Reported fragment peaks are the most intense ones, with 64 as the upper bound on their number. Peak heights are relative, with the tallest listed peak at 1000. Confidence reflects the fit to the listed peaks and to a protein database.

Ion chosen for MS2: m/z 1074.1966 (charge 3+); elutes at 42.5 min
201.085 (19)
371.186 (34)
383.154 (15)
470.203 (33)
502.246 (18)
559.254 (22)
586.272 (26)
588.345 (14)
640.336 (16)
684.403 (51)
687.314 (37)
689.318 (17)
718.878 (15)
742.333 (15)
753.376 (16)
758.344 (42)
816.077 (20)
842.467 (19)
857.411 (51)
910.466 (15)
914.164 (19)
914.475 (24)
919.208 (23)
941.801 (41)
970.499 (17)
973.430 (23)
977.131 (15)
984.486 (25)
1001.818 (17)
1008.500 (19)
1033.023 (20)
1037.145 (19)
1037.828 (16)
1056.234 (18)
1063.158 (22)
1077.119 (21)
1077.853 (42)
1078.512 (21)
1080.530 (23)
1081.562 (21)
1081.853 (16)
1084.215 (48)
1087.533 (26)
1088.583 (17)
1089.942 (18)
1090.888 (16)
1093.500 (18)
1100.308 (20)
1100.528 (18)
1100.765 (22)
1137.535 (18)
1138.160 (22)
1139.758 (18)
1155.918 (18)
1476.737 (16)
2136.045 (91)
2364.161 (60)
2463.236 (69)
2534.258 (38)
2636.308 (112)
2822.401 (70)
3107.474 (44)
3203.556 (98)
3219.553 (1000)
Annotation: b(4)-NH3 383.154, b(5) 586.272, y(6) 684.403, b(6) 687.314, y(15)^2 753.376, b(7) 758.344, b(8) 857.411, y(19)^2 910.466, y(21)^2 1033.023, y(22) 2136.045, y(24) 2364.161, y(25) 2463.236, y(26) 2534.258
Best hit: AQAEWTAVDLAMNAGSVASSPVGGHEPVEALR
Estimated probability: 90%
Alternative assignments: -
Elemental formula: C138H218N40O47S
Theoretical neutral mass: 3219.5619 Da
Precursor error: +1.9 ppm
Explained intensity: 19%
Protein match: Uncharacterized protein (CCNA_00712, A0A0H3C642)
Location: 42-73
Stretches of unproven order: A1-W5, D9-L10, M12-N13, A14-V17, A18-E26, P27-R32

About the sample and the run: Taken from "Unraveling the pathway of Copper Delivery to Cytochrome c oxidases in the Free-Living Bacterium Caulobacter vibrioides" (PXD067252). Derived from Caulobacter vibrioides NA1000. Experimental condition: strain: NA1000; material: whole cells. Peptides were generated by digestion with trypsin. The instrument used was timsTOF Pro.